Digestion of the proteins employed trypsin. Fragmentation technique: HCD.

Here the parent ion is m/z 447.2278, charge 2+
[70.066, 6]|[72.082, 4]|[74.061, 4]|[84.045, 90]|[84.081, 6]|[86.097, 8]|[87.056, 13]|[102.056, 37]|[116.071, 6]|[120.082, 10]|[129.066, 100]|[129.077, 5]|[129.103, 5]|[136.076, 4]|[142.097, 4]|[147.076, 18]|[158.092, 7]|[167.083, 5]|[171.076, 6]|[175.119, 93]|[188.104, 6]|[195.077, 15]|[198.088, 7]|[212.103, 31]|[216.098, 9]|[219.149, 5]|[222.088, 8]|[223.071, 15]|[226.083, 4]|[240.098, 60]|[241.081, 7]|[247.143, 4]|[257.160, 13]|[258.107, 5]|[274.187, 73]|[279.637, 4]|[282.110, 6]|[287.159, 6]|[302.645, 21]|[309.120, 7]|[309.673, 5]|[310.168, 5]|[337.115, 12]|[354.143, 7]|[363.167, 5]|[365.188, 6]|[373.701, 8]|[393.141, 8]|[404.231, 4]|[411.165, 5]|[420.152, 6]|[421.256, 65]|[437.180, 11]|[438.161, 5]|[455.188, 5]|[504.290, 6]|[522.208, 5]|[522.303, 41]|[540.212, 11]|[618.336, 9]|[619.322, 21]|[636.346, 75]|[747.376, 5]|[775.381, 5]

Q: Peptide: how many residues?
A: Residue count: 7.

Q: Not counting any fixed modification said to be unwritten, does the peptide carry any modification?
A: No reportable modification.

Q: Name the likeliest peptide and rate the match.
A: EQNTFVR
Chance of being right: 0.99

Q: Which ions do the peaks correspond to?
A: V immonium (72.082); T immonium (74.061); E-H2O immonium (84.045); N immonium (87.056); a(1) (102.056); F immonium (120.082); y(1)-NH3 (158.092); y(1) (175.119); internal NT-CO (188.104); internal NT-H2O (198.088); internal NT (216.098); internal FV-CO (219.149); b(2)-H2O (240.098); b(2)-NH3 (241.081); internal FV (247.143); y(2)-NH3 (257.160); b(2) (258.107); y(2) (274.187); y(5)-H2O(2+) (309.673); b(3)-H2O (354.143); internal NTF (363.167); y(6)-H2O(2+) (373.701); y(3)-NH3 (404.231); y(3) (421.256); b(4)-H2O (455.188); y(4)-H2O (504.290); y(4) (522.303); y(5)-H2O (618.336); y(5)-NH3 (619.322); y(5) (636.346); y(6)-NH3 (747.376)

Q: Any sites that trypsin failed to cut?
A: No missed sites.

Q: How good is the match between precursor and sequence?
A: Theoretical m/z = 447.2274, thus error = +0.9 ppm.

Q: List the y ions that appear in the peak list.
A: y1, y2, y3, y4 and y5.

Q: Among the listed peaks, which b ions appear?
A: b2.